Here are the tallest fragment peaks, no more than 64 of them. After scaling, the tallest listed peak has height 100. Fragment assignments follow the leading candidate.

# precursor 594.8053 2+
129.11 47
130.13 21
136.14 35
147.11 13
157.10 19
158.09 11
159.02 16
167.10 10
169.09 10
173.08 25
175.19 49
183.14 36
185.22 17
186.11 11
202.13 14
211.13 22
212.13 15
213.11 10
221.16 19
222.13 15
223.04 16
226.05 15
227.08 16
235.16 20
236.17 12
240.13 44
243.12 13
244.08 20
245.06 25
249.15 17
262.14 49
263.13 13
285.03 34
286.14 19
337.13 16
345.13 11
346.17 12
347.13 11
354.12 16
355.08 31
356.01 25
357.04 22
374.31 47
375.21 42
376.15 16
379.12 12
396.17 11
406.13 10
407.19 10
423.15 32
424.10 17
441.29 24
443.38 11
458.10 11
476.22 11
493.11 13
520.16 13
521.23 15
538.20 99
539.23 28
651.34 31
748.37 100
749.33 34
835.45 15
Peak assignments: 175.19 y(1), 262.14 y(2), 651.34 y(5), 748.37 y(6), 835.45 y(7), 240.13 b(2), 354.12 b(3), 441.29 b(4), 157.10 y(1)-H2O, 244.08 y(2)-H2O, 245.06 y(2)-NH3, 223.04 b(2)-NH3, 337.13 b(3)-NH3, 423.15 b(4)-H2O, 520.16 b(5)-H2O, 521.23 b(5)-NH3 or y(4)-NH3, 538.20 b(5) or y(4), 136.14 Y immonium, 749.33 y(6) iso1
Hits:
  (-18.01)-EQNSPIYISR: 99%
Formula: C52H81N15O17 | Share of listed intensity explained: 44% | Backbone bonds with an ion: 6 of 9 | Neutral mass: 1187.596 Da

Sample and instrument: The sample originates from Mus musculus. Recorded for this sample: material: spinal cord lysate; extract: SDS-PAGE gel slice, in-gel trypsin digest. Instrument: Orbitrap Fusion Lumos. Low-resolution MS/MS; allow 0.5 m/z on fragment masses.